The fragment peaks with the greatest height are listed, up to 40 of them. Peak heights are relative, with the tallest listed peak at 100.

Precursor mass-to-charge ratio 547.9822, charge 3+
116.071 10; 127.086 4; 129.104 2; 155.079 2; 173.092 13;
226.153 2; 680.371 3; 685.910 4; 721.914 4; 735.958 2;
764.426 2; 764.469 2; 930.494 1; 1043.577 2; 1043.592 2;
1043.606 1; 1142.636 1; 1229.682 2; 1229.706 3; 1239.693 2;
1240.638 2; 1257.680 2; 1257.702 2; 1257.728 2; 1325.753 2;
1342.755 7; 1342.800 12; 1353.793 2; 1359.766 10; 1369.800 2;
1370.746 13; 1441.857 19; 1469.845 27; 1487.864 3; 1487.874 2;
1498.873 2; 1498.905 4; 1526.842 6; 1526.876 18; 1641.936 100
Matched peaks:
116.071,y1
127.086,a2
155.079,b2
173.092,y2
680.371,y12++
1239.693,b11-H2O
1240.638,b11-NH3
1257.680,b11
1342.755,y12-NH3
1359.766,y12
1370.746,b12
1441.857,a13
1469.845,b13
1487.864,y13
1498.873,a14
1526.876,b14
1641.936,parent
Assignment: GPKPLFRRMSSLVGP (prob. 0.90)
Molecular formula: C74H124N22O18S; Theoretical neutral mass: 1640.9185 Da; Precursor error: +3.8 ppm; Matched intensity: 78%; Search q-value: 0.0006; Protein match: B-lymphocyte antigen CD20 (MS4A1, P11836); Protein positions: 26-40; Organism: Homo sapiens; Measured neutral mass: 1640.925 Da; Stretches of unproven order: G1-P2, P4-S11

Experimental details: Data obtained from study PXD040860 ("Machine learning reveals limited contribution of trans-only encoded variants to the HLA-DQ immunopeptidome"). The sample originates from Homo sapiens. Sample conditions: run type: fraction series; strain: IHW09090; material: HLA-homozygous B lymphoblastoid cells; medium: RPMI with 15% fetal bovine serum and sodium pyruvate; extract: HLA-DQ-bound peptides (SPVL3 antibody affinity eluate); fraction: RP-HPLC fraction 22. Measurement was carried out with no protease digestion. The peptides were measured on TripleTOF 5600.